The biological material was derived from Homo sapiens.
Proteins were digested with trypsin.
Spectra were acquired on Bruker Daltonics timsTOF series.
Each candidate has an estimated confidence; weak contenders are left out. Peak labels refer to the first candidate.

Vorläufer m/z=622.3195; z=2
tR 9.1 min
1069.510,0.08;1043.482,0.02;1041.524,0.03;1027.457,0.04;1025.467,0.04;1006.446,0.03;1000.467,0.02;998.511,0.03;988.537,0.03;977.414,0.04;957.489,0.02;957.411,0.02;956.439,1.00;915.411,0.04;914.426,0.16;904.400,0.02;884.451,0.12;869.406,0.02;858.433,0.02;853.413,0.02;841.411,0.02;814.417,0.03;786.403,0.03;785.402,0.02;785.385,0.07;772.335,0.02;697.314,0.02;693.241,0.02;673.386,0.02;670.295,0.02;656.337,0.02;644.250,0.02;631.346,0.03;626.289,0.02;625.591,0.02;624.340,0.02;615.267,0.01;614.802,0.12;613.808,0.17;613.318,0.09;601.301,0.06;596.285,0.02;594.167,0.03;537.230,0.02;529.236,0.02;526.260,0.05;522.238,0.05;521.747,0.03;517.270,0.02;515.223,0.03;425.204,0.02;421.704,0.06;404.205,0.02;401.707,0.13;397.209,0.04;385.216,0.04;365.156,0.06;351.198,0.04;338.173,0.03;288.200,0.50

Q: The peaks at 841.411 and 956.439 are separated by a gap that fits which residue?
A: The step is 115.028; aspartate (D) has residue mass 115.027 and matches it.

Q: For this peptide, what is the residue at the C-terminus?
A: R = arginine.

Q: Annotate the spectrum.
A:
m/z 288.200: y2
m/z 385.216: y3-H2O
m/z 401.707: y6 2+
m/z 425.204: b4-NH3
m/z 521.747: y8-NH3 2+
m/z 526.260: b9-H2O 2+
m/z 529.236: internal EENR
m/z 613.318: prec-H2O 2+
m/z 613.808: prec-NH3 2+
m/z 656.337: y5-NH3
m/z 673.386: y5
m/z 785.385: y6-NH3
m/z 841.411: b7
m/z 914.426: y7-NH3
m/z 956.439: b8
m/z 1041.524: y8-H2O
m/z 1069.510: b9

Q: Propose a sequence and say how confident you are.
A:
1) ALQEENRDLR (confidence 95%)

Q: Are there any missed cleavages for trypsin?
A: 1 found, after R7.

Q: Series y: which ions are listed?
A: y2, y5 and y6.